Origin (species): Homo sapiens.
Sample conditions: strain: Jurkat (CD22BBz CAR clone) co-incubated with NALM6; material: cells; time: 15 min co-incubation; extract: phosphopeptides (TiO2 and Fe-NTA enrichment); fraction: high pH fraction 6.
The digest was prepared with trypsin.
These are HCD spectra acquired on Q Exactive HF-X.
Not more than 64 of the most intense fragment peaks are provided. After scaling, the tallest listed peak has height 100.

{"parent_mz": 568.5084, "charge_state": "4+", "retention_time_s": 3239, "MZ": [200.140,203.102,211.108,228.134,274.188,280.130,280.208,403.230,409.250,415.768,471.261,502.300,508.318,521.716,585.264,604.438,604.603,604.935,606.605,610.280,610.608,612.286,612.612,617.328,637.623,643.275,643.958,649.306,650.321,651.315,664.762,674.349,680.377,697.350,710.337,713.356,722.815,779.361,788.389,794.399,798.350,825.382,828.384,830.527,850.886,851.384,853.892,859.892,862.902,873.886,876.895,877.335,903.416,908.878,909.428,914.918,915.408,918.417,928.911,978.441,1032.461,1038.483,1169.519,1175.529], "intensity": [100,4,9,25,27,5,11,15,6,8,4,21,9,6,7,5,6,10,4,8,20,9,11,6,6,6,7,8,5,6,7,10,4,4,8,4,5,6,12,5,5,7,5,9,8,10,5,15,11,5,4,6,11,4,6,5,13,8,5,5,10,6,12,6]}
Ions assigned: 200.140: a2 | 211.108: b2-NH3 | 228.134: b2 | 274.188: y2 | 403.230: y3 | 502.300: y4 | 585.264: y10^2 | 617.328: y5 | 674.349: y6 | 710.337: y12^2 | 788.389: y7 | 825.382: y14^2 | 859.892: y15-H3PO4^2 | 903.416: y8 | 908.878: y15^2 | 1032.461: y9 | 1169.519: y10
Candidates: {"NIVQS[Phospho]TEHLHEDNGDVEVR": 0.95}
Formula: C90H144N29O38P
Precursor error: +3.5 ppm
From protein: ATPase family AAA domain-containing protein 2 (ATAD2, Q6PL18)
Residues: 137-155
Species: Homo sapiens
Precursor neutral mass: 2270.004 Da
Residues the ladder does not order: N1-I2, V3-Q4, T6-E7, H8-L9, V18-R19